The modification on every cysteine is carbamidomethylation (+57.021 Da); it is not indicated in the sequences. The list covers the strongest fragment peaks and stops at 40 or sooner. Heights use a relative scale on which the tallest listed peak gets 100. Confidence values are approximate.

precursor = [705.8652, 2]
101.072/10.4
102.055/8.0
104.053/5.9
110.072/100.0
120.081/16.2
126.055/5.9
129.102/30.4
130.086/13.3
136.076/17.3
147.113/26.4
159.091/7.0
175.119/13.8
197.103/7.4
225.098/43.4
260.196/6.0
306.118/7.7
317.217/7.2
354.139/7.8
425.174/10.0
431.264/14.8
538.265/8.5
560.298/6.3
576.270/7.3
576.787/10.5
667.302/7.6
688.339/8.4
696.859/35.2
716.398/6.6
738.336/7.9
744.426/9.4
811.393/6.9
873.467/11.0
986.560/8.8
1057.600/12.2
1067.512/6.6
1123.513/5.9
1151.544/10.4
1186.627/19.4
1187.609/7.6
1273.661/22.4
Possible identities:
1. HSEALEALENGIK 99%
PTMs: none
Chemical formula: C60H99N17O22
Calculated mass: 1409.7151 Da
Mass error: +0.6 ppm
Matched intensity: 76%
Bonds covered: 12 of 12
Protein's organism: Homo sapiens
Measured neutral mass: 1409.716 Da
Order not fixed by the main ion series: none
Labelled peaks: [(147.113, "y(1) +K"), (260.196, "y(2) +I"), (317.217, "y(3) +G"), (431.264, "y(4) +N"), (560.298, "y(5) +E"), (744.426, "y(7) +AL"), (873.467, "y(8) +E"), (986.560, "y(9) +L"), (1057.600, "y(10) +A"), (1186.627, "y(11) +E"), (1273.661, "y(12) +S"), (225.098, "b(2) +HS"), (354.139, "b(3) +E"), (425.174, "b(4) +A"), (538.265, "b(5) +L"), (667.302, "b(6) +E"), (738.336, "b(7) +A"), (1151.544, "b(11)"), (576.270, "b(11)++"), (129.102, "y(1)-H2O"), (130.086, "y(1)-NH3"), (197.103, "a(2)"), (696.859, "prec-H2O++"), (102.055, "E immonium"), (110.072, "H immonium")]

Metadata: Sample from Homo sapiens. Tissue lysed in 5% SDS, S-Trap digestion with trypsin, nanoUPLC C18 (T3 HSS) 150 min gradient, Q Exactive HFX, data-dependent acquisition Top20. Sample conditions: material: brain tissue; clinical group: idiopathic Parkinson's disease. Enzyme: trypsin. Fragment ions were generated by HCD.